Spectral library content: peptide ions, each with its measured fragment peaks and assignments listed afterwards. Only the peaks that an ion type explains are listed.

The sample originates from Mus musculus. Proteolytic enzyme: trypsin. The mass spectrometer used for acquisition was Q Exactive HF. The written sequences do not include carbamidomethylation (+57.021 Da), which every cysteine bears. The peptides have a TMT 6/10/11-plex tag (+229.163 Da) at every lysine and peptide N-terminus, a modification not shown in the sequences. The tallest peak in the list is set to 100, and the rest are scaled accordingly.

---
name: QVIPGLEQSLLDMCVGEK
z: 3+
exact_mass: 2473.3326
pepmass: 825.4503
Mz: [230.170, 268.165, 358.229, 376.276, 397.208, 429.303, 457.297, 505.318, 525.266, 542.386, 544.329, 562.340, 570.381, 661.408, 724.455, 809.545, 821.439, 837.540, 952.478, 966.582, 1067.506, 1163.660, 1180.585]
h: [72, 6, 24, 39, 16, 10, 50, 8, 7, 7, 3, 46, 100, 16, 25, 6, 11, 27, 8, 18, 10, 7, 3]
label: ["whole tag", "IPG internal", "b1", "y1", "PGLE internal", "a2", "b2", "y2", "PGLEQ internal", "a3", "y3-H2O", "y3", "b3", "y4", "b5", "a6", "y5", "b6", "y6", "b7", "y7", "b9-H2O", "y8"]
Probability correct: 99%

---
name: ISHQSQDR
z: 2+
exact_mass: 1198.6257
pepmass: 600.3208
Mz: [158.093, 175.119, 230.170, 290.145, 315.259, 343.254, 348.205, 353.157, 382.717, 402.291, 418.202, 430.286, 459.182, 505.238, 539.350, 567.345, 616.269, 633.295, 667.409, 695.403, 770.355, 782.436, 857.387]
h: [17, 67, 100, 3, 29, 18, 14, 10, 4, 3, 3, 23, 3, 4, 5, 24, 3, 6, 3, 9, 12, 4, 21]
label: ["y1-NH3", "y1", "whole tag", "y2", "a1", "b1", "b4²⁺", "SHQ internal", "b5-H2O²⁺", "a2", "y3", "b2", "QSQD internal", "y4", "a3", "b3", "y5-NH3", "y5", "a4", "b4", "y6", "b5", "y7"]
Probability correct: 99%

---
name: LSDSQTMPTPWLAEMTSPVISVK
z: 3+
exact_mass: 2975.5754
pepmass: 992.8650
Mz: [159.092, 167.082, 169.134, 171.113, 181.097, 185.092, 197.129, 199.107, 201.087, 230.170, 256.144, 284.139, 284.160, 315.259, 343.254, 376.276, 397.224, 468.260, 475.343, 545.314, 562.376, 632.345, 675.460, 732.409, 760.404, 774.530, 833.458, 843.442, 861.451, 871.581, 958.613, 974.480, 1059.660, 1162.598, 1172.580, 1190.593]
h: [22, 6, 29, 6, 8, 5, 26, 6, 7, 88, 72, 90, 9, 10, 6, 96, 36, 18, 45, 40, 100, 10, 47, 7, 53, 7, 10, 29, 89, 82, 10, 19, 9, 8, 10, 36]
label: ["W immonium", "SP-H2O internal", "PV-CO internal", "PT-CO internal", "PT-H2O internal", "SP internal", "PV internal", "PT internal", "AE internal", "whole tag", "PW-CO internal", "PW internal", "SPV internal", "a1", "b1", "y1", "PWL internal", "PWLA internal", "y2", "b3", "y3", "b4", "y4", "a5", "b5", "y5", "a6", "b6-H2O", "b6", "y6", "y7", "b7-H2O", "y8", "a9", "b9-H2O", "b9"]
Probability correct: 99%

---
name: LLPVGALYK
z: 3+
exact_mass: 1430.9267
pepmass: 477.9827
Mz: [136.076, 197.129, 230.170, 254.150, 315.259, 343.254, 376.276, 428.343, 456.338, 539.339, 553.391, 624.465, 652.423, 652.460, 709.482, 752.522, 780.480, 780.519]
h: [22, 2, 46, 1, 17, 52, 60, 8, 100, 48, 2, 5, 7, 6, 30, 5, 4, 11]
label: ["Y immonium", "PV internal", "whole tag", "PVG internal", "a1", "b1", "y1", "a2", "b2", "y2", "b3", "a4", "y3", "b4", "b5", "a6", "y5", "b6"]
Probability correct: 99%

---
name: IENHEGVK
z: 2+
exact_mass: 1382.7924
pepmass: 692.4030
Mz: [230.170, 315.259, 343.254, 376.276, 444.301, 472.297, 475.344, 532.366, 586.340, 661.410, 695.403, 723.398, 798.467, 852.441, 909.461, 1041.551]
h: [100, 13, 12, 30, 3, 11, 3, 14, 9, 7, 4, 6, 3, 2, 2, 2]
label: ["whole tag", "a1", "b1", "y1", "a2", "b2", "y2", "y3", "b3", "y4", "a4", "b4", "y5", "b5", "b6", "y7"]
Probability correct: 99%